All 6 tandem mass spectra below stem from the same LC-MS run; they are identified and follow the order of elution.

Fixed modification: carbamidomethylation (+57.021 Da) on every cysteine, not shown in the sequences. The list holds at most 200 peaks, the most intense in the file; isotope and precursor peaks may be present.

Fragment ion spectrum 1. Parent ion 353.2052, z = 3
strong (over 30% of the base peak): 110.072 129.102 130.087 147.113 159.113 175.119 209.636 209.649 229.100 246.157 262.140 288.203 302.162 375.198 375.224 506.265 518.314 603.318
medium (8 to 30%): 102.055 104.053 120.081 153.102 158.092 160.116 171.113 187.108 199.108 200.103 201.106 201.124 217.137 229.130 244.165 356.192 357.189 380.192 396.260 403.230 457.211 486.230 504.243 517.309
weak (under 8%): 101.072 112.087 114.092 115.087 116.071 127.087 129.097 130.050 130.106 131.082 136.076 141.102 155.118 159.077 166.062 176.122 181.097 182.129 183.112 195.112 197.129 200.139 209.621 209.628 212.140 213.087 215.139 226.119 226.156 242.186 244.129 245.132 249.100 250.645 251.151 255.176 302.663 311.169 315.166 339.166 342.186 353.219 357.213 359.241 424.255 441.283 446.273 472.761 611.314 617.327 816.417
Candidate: LKAQLEEAR
Estimated confidence: 99%
Explained intensity: 19%; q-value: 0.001; Order taken from the database: A3-Q4
Interpreted peaks: [(175.119, "y1"), (246.157, "y2"), (375.198, "y3"), (504.243, "y4"), (617.327, "y5"), (816.417, "y7"), (472.761, "y8^2+"), (242.186, "b2"), (441.283, "b4"), (158.092, "y1-NH3"), (229.130, "y2-NH3"), (357.189, "y3-H2O"), (486.230, "y4-H2O"), (424.255, "b4-NH3"), (212.140, "b4-H2O^2+"), (101.072, "imm Q"), (102.055, "imm E"), (112.087, "imm R-NH3"), (176.122, "y1 M+1")]

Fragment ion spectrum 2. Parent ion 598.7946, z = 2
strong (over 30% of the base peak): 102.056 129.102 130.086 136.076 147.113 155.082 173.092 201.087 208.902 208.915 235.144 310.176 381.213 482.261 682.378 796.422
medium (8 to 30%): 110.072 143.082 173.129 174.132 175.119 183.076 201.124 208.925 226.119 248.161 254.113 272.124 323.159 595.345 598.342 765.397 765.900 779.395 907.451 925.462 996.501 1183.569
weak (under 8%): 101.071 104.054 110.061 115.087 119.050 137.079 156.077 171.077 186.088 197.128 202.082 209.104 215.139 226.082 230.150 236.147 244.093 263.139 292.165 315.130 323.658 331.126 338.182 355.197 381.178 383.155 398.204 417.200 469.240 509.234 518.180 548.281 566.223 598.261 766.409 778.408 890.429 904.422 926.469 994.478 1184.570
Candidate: EAAENSLTAYK
Estimated confidence: 99%
Explained intensity: 63%; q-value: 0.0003; Order taken from the database: E1-A2
Interpreted peaks: [(147.113, "y1"), (310.176, "y2"), (381.213, "y3"), (482.261, "y4"), (595.345, "y5"), (682.378, "y6"), (796.422, "y7"), (925.462, "y8"), (996.501, "y9"), (201.087, "b2"), (272.124, "b3"), (129.102, "y1-H2O"), (130.086, "y1-NH3"), (292.165, "y2-H2O"), (778.408, "y7-H2O"), (779.395, "y7-NH3"), (907.451, "y8-H2O"), (183.076, "b2-H2O"), (254.113, "b3-H2O"), (383.155, "b4-H2O"), (102.056, "a1"), (173.092, "a2"), (115.087, "int. AA-CO"), (143.082, "int. AA"), (173.129, "int. SL-CO"), (197.128, "int. LT-H2O"), (201.124, "int. SL"), (202.082, "int. NS"), (215.139, "int. LT"), (226.082, "int. EN-H2O"), (244.093, "int. EN"), (315.130, "int. AEN"), (331.126, "int. ENS"), (136.076, "imm Y"), (137.079, "imm Y M+1"), (926.469, "y8 M+1")]

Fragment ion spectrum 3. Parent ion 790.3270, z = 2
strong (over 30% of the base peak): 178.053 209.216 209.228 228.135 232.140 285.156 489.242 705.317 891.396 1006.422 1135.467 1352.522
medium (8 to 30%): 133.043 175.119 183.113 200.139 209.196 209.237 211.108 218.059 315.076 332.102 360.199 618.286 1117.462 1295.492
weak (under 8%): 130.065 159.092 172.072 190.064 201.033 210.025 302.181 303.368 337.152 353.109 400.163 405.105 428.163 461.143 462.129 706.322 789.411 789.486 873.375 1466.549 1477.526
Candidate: LNGCEDWSEEQGR
Estimated confidence: 99%
Explained intensity: 68%; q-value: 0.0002; Order taken from the database: none
Interpreted peaks: [(175.119, "y1"), (232.140, "y2"), (360.199, "y3"), (489.242, "y4"), (618.286, "y5"), (705.317, "y6"), (891.396, "y7"), (1006.422, "y8"), (1135.467, "y9"), (1295.492, "y10"), (1352.522, "y11"), (1466.549, "y12"), (228.135, "b2"), (285.156, "b3"), (1117.462, "y9-H2O"), (211.108, "b2-NH3"), (428.163, "b4-NH3"), (200.139, "a2"), (172.072, "int. NG"), (190.064, "int. GC-CO"), (218.059, "int. GC"), (332.102, "int. NGC"), (405.105, "int. CED"), (461.143, "int. NGCE"), (462.129, "int. GCED"), (133.043, "imm C(cam)"), (159.092, "imm W"), (706.322, "y6 M+1")]

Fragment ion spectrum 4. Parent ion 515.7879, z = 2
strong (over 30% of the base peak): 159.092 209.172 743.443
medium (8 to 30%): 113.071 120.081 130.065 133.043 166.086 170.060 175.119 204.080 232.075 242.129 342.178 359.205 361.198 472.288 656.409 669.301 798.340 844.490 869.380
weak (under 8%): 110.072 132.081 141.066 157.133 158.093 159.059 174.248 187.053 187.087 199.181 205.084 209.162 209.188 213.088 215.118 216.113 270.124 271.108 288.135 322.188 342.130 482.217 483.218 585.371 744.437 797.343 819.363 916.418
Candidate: WTSAILPSR
Estimated confidence: 99%
Explained intensity: 34%; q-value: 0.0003; Order taken from the database: P7-S8
Interpreted peaks: [(175.119, "y1"), (359.205, "y3"), (472.288, "y4"), (585.371, "y5"), (656.409, "y6"), (743.443, "y7"), (844.490, "y8"), (288.135, "b2"), (158.093, "y1-NH3"), (342.178, "y3-NH3"), (270.124, "b2-H2O"), (159.092, "imm W")]

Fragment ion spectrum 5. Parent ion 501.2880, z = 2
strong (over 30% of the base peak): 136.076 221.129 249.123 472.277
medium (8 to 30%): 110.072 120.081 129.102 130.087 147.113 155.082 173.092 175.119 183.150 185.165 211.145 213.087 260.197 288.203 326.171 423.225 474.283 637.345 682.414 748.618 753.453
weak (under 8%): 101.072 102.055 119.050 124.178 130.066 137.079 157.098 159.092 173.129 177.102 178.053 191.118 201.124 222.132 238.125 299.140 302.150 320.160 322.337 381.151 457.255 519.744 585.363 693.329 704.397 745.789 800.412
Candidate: TFAPLPDLK
Estimated confidence: 99%
Explained intensity: 57%; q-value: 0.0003; Order taken from the database: T1-F2, P6-D7
Interpreted peaks: [(147.113, "y1"), (260.197, "y2"), (472.277, "y4"), (585.363, "y5"), (682.414, "y6"), (753.453, "y7"), (249.123, "b2"), (320.160, "b3"), (129.102, "y1-H2O"), (130.087, "y1-NH3"), (302.150, "b3-H2O"), (221.129, "a2"), (183.150, "int. PL-CO"), (211.145, "int. PL"), (213.087, "int. PD"), (326.171, "int. LPD"), (423.225, "int. PLPD"), (120.081, "imm F"), (222.132, "a2 M+1")]

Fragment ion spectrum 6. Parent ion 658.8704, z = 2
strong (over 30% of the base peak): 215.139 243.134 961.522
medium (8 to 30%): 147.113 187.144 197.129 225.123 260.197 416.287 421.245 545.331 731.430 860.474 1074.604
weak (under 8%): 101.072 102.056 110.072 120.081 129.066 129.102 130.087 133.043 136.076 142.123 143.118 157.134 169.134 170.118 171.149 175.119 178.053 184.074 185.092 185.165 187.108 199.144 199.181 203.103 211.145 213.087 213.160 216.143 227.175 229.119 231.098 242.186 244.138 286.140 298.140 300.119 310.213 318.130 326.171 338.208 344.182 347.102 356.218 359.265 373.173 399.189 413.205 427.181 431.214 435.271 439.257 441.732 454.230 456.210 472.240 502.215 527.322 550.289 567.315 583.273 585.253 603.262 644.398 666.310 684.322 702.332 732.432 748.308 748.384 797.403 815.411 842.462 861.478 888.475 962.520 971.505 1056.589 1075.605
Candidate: EILTESVEGVLK
Estimated confidence: 99%
Explained intensity: 76%; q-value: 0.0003; Order taken from the database: E1-I2
Interpreted peaks: [(147.113, "y1"), (260.197, "y2"), (359.265, "y3"), (416.287, "y4"), (545.331, "y5"), (644.398, "y6"), (731.430, "y7"), (860.474, "y8"), (961.522, "y9"), (1074.604, "y10"), (243.134, "b2"), (356.218, "b3"), (129.102, "y1-H2O"), (130.087, "y1-NH3"), (242.186, "y2-H2O"), (527.322, "y5-H2O"), (842.462, "y8-H2O"), (1056.589, "y10-H2O"), (225.123, "b2-H2O"), (338.208, "b3-H2O"), (439.257, "b4-H2O"), (102.056, "a1"), (215.139, "a2"), (185.165, "int. VL-CO"), (187.108, "int. SV"), (199.181, "int. IL-CO"), (203.103, "int. TE-CO"), (213.087, "int. TE-H2O"), (213.160, "int. VL"), (227.175, "int. IL"), (229.119, "int. VE"), (231.098, "int. TE"), (286.140, "int. VEG"), (300.119, "int. TES-H2O"), (318.130, "int. TES"), (326.171, "int. LTE-H2O"), (344.182, "int. LTE"), (373.173, "int. SVEG"), (431.214, "int. LTES"), (216.143, "a2 M+1"), (244.138, "b2 M+1"), (732.432, "y7 M+1"), (861.478, "y8 M+1"), (962.520, "y9 M+1"), (1075.605, "y10 M+1")]

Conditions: This sample is of Macrostomum lignano origin. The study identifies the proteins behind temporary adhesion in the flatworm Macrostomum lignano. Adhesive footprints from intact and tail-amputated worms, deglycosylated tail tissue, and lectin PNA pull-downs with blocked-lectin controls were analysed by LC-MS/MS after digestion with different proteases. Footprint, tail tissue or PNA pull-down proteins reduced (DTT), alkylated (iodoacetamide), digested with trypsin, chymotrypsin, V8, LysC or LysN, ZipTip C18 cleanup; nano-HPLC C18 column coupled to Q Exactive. Sample conditions: strain: DV1; material: tail tissue; extract: deglycosylated. The sample was digested using trypsin. Precursors were fragmented using HCD; instrument: Q Exactive.